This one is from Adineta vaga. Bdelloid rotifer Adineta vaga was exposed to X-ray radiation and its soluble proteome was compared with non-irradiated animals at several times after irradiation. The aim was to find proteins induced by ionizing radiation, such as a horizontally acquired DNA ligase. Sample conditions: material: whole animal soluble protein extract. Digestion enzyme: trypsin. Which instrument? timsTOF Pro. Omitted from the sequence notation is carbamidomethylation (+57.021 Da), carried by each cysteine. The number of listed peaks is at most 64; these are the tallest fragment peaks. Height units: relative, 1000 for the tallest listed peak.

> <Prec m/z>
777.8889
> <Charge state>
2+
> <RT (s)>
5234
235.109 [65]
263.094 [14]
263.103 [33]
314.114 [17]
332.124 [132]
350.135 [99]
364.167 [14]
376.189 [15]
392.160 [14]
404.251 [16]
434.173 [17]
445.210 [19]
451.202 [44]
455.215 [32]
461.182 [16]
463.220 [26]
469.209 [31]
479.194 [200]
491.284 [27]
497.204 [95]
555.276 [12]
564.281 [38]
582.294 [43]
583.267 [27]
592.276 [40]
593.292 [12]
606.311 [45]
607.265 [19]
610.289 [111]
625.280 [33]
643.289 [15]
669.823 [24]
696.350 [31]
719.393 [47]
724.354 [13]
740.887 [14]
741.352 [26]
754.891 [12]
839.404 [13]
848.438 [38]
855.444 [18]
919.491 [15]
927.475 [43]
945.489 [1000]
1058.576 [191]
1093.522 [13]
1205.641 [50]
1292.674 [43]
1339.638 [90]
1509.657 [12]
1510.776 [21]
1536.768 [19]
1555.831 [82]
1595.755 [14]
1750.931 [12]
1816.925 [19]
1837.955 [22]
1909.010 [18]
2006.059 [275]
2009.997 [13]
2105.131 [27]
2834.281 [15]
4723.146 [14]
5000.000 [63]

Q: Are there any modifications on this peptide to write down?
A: Nope.

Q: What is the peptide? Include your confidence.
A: DFSFLPELDSTVGK
Reliability: 99%

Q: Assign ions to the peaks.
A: 235.109 is a2, 263.103 is b2, 332.124 is b3-H2O, 350.135 is b3, 404.251 is y4, 455.215 is int(PELD), 469.209 is a4, 479.194 is b4-H2O, 491.284 is y5, 497.204 is b4, 582.294 is a5, 592.276 is b5-H2O, 606.311 is y6, 610.289 is b5, 643.289 is int(PELDST), 719.393 is y7, 848.438 is y8, 927.475 is y9-H2O, 945.489 is y9, 1058.576 is y10, 1205.641 is y11, 1292.674 is y12

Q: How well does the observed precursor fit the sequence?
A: Calc. m/z 777.8879, error +1.2 ppm.